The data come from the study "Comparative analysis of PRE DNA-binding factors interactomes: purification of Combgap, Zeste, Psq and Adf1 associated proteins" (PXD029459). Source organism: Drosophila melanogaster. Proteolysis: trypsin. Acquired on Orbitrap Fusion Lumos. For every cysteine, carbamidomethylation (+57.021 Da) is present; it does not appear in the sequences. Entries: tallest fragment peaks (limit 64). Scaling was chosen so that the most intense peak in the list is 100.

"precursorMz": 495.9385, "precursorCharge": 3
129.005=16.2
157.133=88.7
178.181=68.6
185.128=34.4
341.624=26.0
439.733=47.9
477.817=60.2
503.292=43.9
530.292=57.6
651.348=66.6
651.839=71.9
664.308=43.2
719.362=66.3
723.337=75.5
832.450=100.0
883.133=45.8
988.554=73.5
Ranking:
1. ALGNAAGVLTDAEKR: 90%
Modified residues: none; Formula: C62H108N20O22; Precursor mass error: -0.7 ppm; Explained intensity: 46%; Backbone bonds with an ion: 5 of 14; Protein's organism: Drosophila melanogaster
Fragment assignments:
129.005=16.2 (?)
157.133=88.7 (a2)
178.181=68.6 (?)
185.128=34.4 (b2)
341.624=26.0 (?)
439.733=47.9 (?)
477.817=60.2 (?)
503.292=43.9 (y4)
530.292=57.6 (y10^2)
651.348=66.6 (y13^2)
651.839=71.9 (?)
664.308=43.2 (?)
719.362=66.3 (y6)
723.337=75.5 (?)
832.450=100.0 (y7)
883.133=45.8 (?)
988.554=73.5 (?)